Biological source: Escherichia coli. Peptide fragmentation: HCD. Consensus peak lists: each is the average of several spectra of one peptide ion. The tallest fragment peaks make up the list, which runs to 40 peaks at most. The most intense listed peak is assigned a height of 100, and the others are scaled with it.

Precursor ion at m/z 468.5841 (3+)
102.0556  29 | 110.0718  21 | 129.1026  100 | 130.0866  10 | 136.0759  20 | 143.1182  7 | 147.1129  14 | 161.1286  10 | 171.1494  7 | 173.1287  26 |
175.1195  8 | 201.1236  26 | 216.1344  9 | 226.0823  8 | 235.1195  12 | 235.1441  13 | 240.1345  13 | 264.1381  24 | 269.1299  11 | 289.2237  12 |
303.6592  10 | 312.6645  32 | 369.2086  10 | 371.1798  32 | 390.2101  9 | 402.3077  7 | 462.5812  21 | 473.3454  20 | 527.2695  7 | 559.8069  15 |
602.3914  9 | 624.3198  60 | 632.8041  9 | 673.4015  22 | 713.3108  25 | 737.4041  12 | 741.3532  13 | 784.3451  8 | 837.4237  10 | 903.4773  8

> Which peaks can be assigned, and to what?
y1 +K	147.1129
y2 +K[Methyl]	289.2237
y3 +L	402.3077
y4 +A	473.3454
y5 +E	602.3914
y8 +DDA	903.4773
y10 2+ +SK	559.8069
y1-H2O	129.1026
y1-NH3	130.0866
b7-H2O	713.3108
b8-H2O	784.3451
a1	102.0556
prec-H2O 3+	462.5812

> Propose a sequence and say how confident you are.
EGVSKDDAEALK[Methyl]K (almost certain)

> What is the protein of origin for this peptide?
Large ribosomal subunit protein bL12 (rplL, P0A7K2), residues 97 to 109.

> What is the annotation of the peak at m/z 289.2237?
m/z 289.2237: y2, the last 2 residues (KK), charge 1+.